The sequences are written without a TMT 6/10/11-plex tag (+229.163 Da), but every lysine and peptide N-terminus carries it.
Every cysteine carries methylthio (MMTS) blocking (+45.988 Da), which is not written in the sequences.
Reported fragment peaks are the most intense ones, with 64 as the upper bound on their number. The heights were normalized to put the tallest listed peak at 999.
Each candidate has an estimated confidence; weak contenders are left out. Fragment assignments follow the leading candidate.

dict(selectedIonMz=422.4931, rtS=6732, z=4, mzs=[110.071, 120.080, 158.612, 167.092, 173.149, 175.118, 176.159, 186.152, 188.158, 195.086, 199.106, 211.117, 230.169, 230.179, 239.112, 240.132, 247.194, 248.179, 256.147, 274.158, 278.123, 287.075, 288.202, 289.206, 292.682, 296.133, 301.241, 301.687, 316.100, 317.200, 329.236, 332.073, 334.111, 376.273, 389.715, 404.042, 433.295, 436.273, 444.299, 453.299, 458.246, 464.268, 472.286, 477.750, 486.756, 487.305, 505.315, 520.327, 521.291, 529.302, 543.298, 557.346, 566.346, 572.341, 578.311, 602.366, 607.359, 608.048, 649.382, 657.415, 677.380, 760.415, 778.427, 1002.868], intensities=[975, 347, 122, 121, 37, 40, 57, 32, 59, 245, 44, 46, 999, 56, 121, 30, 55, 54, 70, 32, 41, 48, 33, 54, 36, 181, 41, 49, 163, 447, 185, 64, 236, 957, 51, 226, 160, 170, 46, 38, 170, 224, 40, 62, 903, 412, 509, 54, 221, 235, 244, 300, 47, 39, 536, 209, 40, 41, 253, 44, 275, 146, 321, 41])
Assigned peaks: [(230.169, "intact tag"), (110.071, "H immonium"), (376.273, "y1"), (486.756, "b8^2"), (578.311, "b4"), (505.315, "y2"), (317.200, "b1"), (487.305, "y2-H2O"), (120.080, "F immonium"), (778.427, "b6"), (677.380, "b5"), (649.382, "a5"), (195.086, "int(HG)"), (543.298, "b9^2"), (464.268, "b2"), (521.291, "b3"), (602.366, "y3"), (296.133, "int(THG)"), (436.273, "a2"), (458.246, "b7^2"), (760.415, "b6-H2O"), (167.092, "int(HG-CO)"), (239.112, "int(TH)"), (477.750, "b8-H2O^2"), (289.206, "a1"), (301.687, "y3^2"), (211.117, "int(TH-CO)"), (278.123, "int(THG-H2O)"), (292.682, "y3-H2O^2")]
Possible identities:
#1 SFGGVTHGLPEK | 0.99
Modifications: only the fixed ones | Molecular formula: C71[13C]8H125N17[15N]2O21 | Mass error: -4.4 ppm | Bond coverage: 11 of 11 | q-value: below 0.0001

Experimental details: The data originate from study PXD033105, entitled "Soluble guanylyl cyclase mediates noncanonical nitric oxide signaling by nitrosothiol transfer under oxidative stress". The study covers Mus musculus and Rattus norvegicus. Enzymatic digestion was performed using trypsin. The mass spectrometer was Q Exactive HF.